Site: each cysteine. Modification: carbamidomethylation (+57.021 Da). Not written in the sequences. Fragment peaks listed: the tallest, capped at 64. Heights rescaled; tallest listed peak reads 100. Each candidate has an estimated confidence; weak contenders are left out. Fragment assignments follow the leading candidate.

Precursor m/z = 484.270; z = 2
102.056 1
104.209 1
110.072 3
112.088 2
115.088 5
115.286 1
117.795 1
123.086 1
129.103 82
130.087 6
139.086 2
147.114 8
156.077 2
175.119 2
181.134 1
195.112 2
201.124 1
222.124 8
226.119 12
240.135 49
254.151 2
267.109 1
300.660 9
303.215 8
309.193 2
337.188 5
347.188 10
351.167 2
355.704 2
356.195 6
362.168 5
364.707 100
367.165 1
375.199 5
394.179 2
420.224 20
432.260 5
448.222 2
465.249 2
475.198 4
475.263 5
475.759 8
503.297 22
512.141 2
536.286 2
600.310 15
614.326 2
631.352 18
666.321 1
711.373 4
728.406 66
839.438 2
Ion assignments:
| m/z | ion |
|---|---|
| 147.11 | y1 +K |
| 303.22 | y2 +R |
| 432.26 | y3 +E |
| 503.30 | y4 +A |
| 631.35 | y5 +Q |
| 728.41 | y6 +P |
| 364.71 | y6++ |
| 240.14 | b2 +(-17.03)-QK |
| 337.19 | b3 +P |
| 465.25 | b4 +Q |
| 536.29 | b5 +A |
| 129.10 | y1-H2O |
| 130.09 | y1-NH3 |
| 614.33 | y5-NH3 |
| 711.37 | y6-NH3 |
| 355.70 | y6-H2O++ |
| 356.20 | y6-NH3++ |
| 222.12 | b2-H2O |
| 448.22 | b4-NH3 |
| 309.19 | a3 |
| 475.26 | p-H2O++ |
| 475.76 | p-NH3++ |
| 226.12 | int(PQ) |
| 102.06 | imm E |
| 112.09 | imm R-NH3 |
Sequence: (-17.03)-QKPQAERK
Conf.: 99%
Elemental formula: C41H70N14O13
Monoisotopic mass: 966.5247 Da
Share of listed intensity explained: 80%
Cleavages seen: 6 of 7
Organism: Homo sapiens
Measured neutral mass: 966.525 Da

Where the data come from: Sample organism: Homo sapiens. Fragmentation | HCD.